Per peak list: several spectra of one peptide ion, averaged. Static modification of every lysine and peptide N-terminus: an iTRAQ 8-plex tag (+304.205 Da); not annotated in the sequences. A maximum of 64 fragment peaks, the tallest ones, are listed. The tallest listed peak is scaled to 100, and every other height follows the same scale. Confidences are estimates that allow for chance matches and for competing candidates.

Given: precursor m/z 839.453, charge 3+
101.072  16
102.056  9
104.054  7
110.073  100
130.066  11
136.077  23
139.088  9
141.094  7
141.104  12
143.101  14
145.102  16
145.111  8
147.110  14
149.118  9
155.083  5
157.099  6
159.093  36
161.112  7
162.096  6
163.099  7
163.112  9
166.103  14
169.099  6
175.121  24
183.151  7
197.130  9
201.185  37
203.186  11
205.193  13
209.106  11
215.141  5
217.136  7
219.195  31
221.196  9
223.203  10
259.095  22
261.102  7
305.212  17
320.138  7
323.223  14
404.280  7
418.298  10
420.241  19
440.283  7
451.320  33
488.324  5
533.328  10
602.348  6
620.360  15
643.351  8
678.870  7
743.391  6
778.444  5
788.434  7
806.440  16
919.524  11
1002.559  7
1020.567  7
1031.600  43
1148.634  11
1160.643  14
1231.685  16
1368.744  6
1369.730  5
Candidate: DLSWITQHAEPFGIEITVR
Chance of being right: 99%
Competing matches: none in contention
Formula: C108[13C]7H178N29[15N]O33
Intensity explained: 52%
Backbone bonds with an ion: 12 of 18
Protein: Aminomethyltransferase (gcvT, P27248)
Protein positions: 121-139
Residues the ladder does not order: P11-E15, I16-V18
Annotation: imm. H 110.073, y9+ 1031.600, imm. W 159.093, y1+ 175.121, b1+ 420.241, whole tag 305.212, b4+ 806.440, imm. Q 101.072, y11+ 1231.685, b3+ 620.360, y10+ 1160.643, b7+ 1148.634, internal HA 209.106, b5+ 919.524, b2+ 533.328, internal IT-H2O 197.130, imm. E 102.056, b8++ 643.351, b4-H2O+ 788.434, b6-H2O+ 1002.559, b9++ 678.870, b6+ 1020.567, b10++ 743.391, b3-H2O+ 602.348, y12+ 1368.744, internal IT 215.141, y4+ 488.324, y12+ isotope 1369.730, a4+ 778.444

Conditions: Sample source (organism): Escherichia coli. Fragmentation type: HCD.